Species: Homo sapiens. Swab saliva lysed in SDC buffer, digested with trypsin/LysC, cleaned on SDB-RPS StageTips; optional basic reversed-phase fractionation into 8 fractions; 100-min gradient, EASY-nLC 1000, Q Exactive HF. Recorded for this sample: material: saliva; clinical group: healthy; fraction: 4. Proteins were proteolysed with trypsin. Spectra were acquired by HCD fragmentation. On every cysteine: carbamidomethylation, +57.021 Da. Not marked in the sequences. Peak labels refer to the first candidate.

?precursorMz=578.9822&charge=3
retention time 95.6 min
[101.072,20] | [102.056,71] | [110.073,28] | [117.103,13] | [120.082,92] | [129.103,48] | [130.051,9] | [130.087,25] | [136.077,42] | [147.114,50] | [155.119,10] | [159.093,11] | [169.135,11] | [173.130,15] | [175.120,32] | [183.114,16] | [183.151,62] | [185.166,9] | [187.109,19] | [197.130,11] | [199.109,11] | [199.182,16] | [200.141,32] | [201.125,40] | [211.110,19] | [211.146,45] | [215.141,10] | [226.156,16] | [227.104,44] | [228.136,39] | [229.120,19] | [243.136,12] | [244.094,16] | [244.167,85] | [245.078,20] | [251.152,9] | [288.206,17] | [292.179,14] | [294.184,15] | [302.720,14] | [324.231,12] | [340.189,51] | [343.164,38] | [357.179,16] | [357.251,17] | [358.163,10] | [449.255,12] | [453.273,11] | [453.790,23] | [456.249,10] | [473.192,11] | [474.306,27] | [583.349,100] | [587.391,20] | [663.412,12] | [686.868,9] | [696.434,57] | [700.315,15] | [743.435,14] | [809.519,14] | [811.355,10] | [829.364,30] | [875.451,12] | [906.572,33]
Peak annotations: 583.35 [y5], 244.17 [y2], 102.06 [imm E], 696.43 [y6], 340.19 [internal EPI], 147.11 [y1], 129.10 [y1-H2O], 228.14 [b2], 343.16 [b3], 906.57 [y8], 200.14 [a2], 829.36 [b7], 130.09 [y1-NH3], 453.79 [y8++], 101.07 [imm Q], 211.11 [b2-NH3], 357.25 [y3], 357.18 [internal QDI], 226.16 [y2-H2O], 700.32 [b6], 292.18 [y5++], 809.52 [y7], 324.23 [internal PIL], 663.41 [internal PILPEI], 453.27 [internal EPIL], 473.19 [internal DIED], 358.16 [internal DIE], 456.25 [b4], 811.36 [b7-H2O]
Call: VQDIEDEPILPEIPK - 99%
PTMs: none; Elemental formula: C78H127N17O27; Calculated mass: 1733.9087 Da; Matched intensity: 54%; Cleavages seen: 11 of 14; From protein: Cytosolic phospholipase A2 epsilon (PLA2G4E, Q3MJ16); Location: 607-621; Measured neutral mass: 1733.925 Da